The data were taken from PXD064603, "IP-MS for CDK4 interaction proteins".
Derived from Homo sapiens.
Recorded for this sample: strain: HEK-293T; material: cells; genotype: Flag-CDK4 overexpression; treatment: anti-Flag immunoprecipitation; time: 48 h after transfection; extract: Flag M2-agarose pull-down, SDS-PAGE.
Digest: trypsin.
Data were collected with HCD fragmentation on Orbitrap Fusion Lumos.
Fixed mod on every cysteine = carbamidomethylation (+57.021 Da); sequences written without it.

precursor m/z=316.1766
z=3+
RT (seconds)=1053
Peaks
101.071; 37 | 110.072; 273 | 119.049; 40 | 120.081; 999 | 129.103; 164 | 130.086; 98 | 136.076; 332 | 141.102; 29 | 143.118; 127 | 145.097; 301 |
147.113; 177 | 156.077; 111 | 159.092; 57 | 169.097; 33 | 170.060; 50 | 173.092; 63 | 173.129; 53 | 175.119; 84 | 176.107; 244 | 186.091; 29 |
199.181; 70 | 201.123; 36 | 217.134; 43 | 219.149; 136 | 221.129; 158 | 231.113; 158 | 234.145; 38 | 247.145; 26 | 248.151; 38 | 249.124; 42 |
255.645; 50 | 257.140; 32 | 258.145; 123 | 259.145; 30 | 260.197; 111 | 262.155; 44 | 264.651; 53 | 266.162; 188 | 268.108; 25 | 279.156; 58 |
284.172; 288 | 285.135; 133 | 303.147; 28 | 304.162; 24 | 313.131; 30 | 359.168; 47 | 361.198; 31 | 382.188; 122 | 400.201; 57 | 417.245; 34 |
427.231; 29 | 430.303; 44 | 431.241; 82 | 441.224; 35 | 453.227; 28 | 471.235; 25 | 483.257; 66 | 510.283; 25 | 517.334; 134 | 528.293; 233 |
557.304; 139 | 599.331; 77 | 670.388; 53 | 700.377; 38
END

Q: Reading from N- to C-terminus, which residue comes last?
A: It is lysine (K).

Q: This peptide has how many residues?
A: It contains 8 residues.

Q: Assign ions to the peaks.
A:
110.072: imm(H)
120.081: imm(F)
129.103: y(1)-H2O+
130.086: y(1)-NH3+
147.113: y(1)+
219.149: a(2)+
247.145: b(2)+
264.651: y(4)++
266.162: y(2)-H2O+
284.172: y(2)+
382.188: int. PFH
431.241: y(3)+
453.227: int. APFH
510.283: y(4)-H2O+
528.293: y(4)+
599.331: y(5)+
700.377: y(6)+

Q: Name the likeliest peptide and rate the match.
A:
#1 VFTAPFHK | confident, 99%

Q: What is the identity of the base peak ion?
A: Ion: imm(F). m/z: 120.081. Corresponds to the immonium ion of phenylalanine.

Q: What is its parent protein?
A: Solute carrier family 53 member 1 (XPR1, Q9UBH6), residues 381 to 388.

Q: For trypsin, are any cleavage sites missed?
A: Missed cleavages: none.

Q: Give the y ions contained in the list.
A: y1, y2, y3, y4, y5 and y6.